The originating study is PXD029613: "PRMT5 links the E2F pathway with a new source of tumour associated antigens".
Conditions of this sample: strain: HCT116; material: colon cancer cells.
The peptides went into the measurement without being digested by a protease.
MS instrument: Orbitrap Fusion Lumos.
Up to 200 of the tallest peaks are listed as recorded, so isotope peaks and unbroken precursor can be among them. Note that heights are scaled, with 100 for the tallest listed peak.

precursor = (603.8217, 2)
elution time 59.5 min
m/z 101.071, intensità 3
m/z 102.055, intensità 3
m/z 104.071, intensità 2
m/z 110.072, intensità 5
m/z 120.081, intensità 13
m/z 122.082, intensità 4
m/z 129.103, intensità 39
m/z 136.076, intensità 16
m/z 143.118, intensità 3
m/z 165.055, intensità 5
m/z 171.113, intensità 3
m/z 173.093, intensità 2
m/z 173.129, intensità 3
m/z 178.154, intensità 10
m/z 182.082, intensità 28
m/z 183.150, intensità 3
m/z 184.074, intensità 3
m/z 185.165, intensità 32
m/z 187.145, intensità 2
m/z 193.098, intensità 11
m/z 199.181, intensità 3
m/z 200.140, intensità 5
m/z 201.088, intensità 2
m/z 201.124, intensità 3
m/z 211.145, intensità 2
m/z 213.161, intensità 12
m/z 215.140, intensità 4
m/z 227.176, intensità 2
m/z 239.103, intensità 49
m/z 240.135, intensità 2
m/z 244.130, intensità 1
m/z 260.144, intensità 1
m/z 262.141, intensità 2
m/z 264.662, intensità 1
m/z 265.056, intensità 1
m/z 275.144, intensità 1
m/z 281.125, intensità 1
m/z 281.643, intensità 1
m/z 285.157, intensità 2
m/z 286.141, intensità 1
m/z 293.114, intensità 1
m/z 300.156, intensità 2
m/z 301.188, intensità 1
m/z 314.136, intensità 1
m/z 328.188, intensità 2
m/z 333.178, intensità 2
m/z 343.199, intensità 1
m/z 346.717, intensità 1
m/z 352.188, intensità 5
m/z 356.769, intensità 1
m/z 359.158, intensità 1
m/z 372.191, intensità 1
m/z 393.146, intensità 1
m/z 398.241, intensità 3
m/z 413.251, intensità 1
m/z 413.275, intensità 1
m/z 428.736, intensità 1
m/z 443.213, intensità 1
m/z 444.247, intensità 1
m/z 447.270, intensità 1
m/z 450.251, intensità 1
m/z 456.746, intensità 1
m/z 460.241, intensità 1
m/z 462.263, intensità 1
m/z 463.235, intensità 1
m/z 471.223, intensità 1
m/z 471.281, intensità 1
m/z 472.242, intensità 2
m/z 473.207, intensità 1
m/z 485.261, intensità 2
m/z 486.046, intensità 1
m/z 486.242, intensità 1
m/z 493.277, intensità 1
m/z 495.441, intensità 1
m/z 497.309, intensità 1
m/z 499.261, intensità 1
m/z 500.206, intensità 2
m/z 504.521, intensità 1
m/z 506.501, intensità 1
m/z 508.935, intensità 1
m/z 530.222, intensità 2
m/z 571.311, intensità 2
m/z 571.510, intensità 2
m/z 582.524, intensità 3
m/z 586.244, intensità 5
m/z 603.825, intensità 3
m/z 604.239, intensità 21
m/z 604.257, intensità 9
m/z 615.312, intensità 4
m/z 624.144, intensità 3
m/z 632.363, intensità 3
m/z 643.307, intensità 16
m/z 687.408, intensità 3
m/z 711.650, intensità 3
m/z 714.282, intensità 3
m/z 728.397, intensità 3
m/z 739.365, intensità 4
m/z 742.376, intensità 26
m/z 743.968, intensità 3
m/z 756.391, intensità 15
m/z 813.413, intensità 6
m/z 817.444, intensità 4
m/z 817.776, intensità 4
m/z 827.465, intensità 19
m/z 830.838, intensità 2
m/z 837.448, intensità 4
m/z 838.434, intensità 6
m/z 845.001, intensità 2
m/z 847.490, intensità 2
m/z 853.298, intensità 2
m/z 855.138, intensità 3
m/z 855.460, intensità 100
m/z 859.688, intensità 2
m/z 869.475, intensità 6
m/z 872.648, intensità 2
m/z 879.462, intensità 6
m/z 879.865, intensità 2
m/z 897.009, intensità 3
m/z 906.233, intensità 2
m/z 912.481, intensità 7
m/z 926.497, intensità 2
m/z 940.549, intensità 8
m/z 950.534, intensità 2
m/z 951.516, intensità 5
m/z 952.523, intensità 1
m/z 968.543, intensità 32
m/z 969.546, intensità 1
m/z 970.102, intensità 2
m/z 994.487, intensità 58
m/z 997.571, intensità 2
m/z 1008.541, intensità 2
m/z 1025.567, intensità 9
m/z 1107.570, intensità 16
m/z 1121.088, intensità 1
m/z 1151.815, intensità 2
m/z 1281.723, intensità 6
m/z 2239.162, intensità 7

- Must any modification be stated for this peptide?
  No modification to report.

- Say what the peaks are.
  y1 +Y at 182.082, y2 +G at 239.103, y3 +I at 352.188, y8 at 879.462, y9 +D at 994.487, y10 +L at 1107.570, b2 +VL at 213.161, b3 +D at 328.188, b4 +D at 443.213, b5 +K at 571.311, b7 +GN at 742.376, b8 +I at 855.460, b9 +I at 968.543, b10 +G at 1025.567, b8-H2O at 837.448, b8-NH3 at 838.434, b9-H2O at 950.534, b9-NH3 at 951.516, b10-NH3 at 1008.541, a2 at 185.165, a8 at 827.465, a9 at 940.549, a10 at 997.571, parent++ at 603.825, internal IG-CO at 143.118, internal IG at 171.113, internal II-CO at 199.181, internal II at 227.176, internal DK at 244.130, internal GNI at 285.157, internal DDK at 359.158, internal GNII at 398.241, internal KGNI at 413.251, internal LDDK at 472.242, immonium Y at 136.076, b9-NH3 M+1 at 952.523, b9 M+1 at 969.546

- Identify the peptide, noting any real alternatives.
  * VLDDKGNIIGY (very high, 99%)

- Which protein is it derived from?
  Molybdenum cofactor sulfurase (MOCOS, Q96EN8), residues 394 to 404.

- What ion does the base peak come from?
  At m/z 855.460 the ion is b8, which denotes the first 8 residues (VLDDKGNI), charge 1+.

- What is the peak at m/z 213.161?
  The signal at m/z 213.161 corresponds to b2, namely the first 2 residues (VL), charge 1+.